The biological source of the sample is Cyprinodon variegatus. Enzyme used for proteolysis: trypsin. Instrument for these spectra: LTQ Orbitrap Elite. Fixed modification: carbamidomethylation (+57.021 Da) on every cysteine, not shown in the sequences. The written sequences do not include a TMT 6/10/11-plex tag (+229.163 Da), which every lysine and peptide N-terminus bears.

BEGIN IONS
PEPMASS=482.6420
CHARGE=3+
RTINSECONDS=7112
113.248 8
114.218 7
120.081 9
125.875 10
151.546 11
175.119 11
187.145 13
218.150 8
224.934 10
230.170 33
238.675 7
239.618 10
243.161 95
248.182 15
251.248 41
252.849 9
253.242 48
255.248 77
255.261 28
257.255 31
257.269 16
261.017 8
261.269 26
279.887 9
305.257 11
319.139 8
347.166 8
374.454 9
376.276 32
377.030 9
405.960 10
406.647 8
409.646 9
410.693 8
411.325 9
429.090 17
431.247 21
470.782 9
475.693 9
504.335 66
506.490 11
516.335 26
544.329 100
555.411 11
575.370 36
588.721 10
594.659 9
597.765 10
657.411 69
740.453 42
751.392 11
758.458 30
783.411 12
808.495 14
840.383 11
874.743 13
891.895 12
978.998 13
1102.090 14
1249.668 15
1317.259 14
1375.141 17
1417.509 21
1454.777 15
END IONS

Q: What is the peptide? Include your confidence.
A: SGGLLTLAGAK (near certain, 99%)

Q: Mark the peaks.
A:
  544.33 b4
  657.41 b5
  504.34 y3
  740.45 b6-18
  575.37 y4
  230.17 cleaved tag
  376.28 y1
  758.46 b6
  516.34 a4
  431.25 b3